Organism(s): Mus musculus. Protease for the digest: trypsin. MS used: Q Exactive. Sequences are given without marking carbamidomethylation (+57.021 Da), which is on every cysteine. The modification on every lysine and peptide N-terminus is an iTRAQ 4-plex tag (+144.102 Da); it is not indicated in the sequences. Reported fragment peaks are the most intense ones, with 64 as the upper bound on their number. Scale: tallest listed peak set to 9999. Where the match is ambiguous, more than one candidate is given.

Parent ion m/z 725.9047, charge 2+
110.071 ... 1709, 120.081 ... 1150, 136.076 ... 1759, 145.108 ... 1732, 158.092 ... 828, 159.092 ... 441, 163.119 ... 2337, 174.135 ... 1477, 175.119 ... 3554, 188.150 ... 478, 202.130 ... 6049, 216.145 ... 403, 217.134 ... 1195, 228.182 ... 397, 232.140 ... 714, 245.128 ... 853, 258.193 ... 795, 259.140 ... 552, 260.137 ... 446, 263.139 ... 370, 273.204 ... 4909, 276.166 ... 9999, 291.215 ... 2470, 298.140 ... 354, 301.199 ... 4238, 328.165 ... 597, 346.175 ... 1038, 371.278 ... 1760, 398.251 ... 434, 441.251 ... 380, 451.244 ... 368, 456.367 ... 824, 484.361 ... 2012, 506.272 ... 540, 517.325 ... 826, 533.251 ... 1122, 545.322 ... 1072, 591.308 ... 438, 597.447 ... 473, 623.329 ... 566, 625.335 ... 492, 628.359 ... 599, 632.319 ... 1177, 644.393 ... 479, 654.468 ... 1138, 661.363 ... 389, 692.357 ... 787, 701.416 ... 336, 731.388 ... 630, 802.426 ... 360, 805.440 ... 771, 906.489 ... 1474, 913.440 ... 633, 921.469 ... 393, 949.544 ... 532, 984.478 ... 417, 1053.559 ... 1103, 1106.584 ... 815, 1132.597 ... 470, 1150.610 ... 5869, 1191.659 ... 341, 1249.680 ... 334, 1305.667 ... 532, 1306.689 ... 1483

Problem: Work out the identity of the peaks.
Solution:
mz,ion
175.12,y1 +R
276.17,y2 +T
591.31,y5 +TVD
692.36,y6 +T
805.44,y7 +L
906.49,y8 +T
1053.56,y9 +F
1150.61,y10 +P
1249.68,y11 +V
625.34,y11^2
202.13,b1 +G
301.20,b2 +V
398.25,b3 +P
545.32,b4 +F
158.09,y1-17
259.14,y2-17
1132.60,y10-18
628.36,b5-18
174.14,a1
273.20,a2
517.33,a4
217.13,internal PF-28
245.13,internal PF
328.17,internal PFT-18
346.18,internal PFT
120.08,F immonium
145.11,intact tag

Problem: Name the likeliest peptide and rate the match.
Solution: GVPFTLTTVDTR
ID confidence: secure, 99%
Not ruled out: n/a

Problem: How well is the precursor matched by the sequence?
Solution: theoretical_mz=725.9047; error=-0.1 ppm.

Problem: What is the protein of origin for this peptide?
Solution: Chloride intracellular channel protein 3 (Clic3, Q9D7P7), residues 37 to 48.

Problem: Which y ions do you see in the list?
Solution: y1, y2, y5, y6, y7, y8, y9, y10 and y11.

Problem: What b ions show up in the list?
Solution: b1, b2, b3 and b4.